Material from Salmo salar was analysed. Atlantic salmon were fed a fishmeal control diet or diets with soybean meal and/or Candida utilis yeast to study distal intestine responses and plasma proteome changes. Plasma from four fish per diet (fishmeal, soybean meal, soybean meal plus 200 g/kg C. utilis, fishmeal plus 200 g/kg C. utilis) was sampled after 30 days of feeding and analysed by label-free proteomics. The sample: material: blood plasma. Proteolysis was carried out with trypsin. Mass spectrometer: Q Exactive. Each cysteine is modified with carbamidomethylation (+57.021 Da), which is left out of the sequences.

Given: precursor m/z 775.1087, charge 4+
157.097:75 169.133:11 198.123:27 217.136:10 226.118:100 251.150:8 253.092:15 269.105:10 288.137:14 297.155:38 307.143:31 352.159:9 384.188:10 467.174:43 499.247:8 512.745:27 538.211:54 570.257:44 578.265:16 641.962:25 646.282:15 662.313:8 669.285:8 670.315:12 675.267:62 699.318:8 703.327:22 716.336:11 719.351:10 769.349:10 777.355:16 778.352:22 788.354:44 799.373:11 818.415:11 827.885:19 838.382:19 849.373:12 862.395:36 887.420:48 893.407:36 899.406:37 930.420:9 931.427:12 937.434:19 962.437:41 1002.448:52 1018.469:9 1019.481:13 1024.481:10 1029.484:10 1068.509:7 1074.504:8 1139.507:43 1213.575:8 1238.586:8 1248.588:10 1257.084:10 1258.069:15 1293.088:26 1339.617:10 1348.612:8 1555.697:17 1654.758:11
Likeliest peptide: none found